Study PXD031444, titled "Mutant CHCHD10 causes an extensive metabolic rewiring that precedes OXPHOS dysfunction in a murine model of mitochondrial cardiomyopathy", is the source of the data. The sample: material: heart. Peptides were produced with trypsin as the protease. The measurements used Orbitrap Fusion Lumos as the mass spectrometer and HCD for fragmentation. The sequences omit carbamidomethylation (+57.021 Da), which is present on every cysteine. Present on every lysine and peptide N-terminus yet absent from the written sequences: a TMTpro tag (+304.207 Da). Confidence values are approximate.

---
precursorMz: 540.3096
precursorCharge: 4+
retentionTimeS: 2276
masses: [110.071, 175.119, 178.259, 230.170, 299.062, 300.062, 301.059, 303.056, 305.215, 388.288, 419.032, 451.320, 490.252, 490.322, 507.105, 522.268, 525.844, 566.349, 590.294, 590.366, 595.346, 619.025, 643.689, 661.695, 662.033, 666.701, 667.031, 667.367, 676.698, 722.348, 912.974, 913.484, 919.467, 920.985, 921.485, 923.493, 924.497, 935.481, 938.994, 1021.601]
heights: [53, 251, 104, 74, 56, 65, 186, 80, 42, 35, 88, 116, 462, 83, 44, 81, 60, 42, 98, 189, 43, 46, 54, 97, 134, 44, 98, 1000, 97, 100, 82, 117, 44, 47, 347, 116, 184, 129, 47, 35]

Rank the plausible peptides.
  LKEAETRAEFAER - 99%

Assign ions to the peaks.
490.252	y8 2+
175.119	y1
590.366	b5 2+
662.033	b12 3+
722.348	y6
590.294	y10 2+
490.322	b3 2+
522.268	y4
525.844	b4 2+
619.025	b11 3+
595.346	b10 3+
305.215	tag ion

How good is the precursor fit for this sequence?
Calculated m/z: 540.3083; error: +2.5 ppm.

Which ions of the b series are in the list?
b3, b4, b5, b10, b11 and b12.

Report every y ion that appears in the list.
y1, y4, y6, y8 and y10.

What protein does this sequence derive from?
Tropomyosin beta chain (Tpm2, P58774), residues 232 to 244; the same sequence is also encoded elsewhere (other genes: 4).